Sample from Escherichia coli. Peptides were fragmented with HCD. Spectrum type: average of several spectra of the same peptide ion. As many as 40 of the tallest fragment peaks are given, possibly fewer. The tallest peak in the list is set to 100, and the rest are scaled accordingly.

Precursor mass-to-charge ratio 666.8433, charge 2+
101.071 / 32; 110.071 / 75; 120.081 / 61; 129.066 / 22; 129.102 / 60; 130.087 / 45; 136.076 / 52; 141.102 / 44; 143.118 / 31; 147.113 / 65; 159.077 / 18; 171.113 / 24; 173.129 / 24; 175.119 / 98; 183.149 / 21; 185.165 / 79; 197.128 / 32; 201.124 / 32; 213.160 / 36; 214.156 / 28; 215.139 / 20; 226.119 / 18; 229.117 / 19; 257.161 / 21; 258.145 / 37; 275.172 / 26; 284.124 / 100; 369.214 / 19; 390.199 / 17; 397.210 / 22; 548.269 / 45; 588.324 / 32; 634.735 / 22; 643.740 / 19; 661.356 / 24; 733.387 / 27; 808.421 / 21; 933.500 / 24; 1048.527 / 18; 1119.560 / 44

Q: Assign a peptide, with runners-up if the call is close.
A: GAPADLFISADQK
Est. probability: 99%
Could also be: n/a

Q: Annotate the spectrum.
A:
mz,ion
147.113,y1
275.172,y2
390.199,y3
548.269,y5
661.356,y6
808.421,y7
129.066,b2
226.119,b3
129.102,y1-H2O
130.087,y1-NH3
257.161,y2-H2O
258.145,y2-NH3
101.071,a2
284.124,internal-PAD
397.210,internal-PADL
120.081,imm F

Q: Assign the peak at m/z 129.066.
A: Ion: b2. m/z: 129.066. Corresponds to the first 2 residues (GA), charge 1+.

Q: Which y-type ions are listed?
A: y1, y2, y3, y5, y6 and y7.

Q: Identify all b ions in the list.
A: b2 and b3.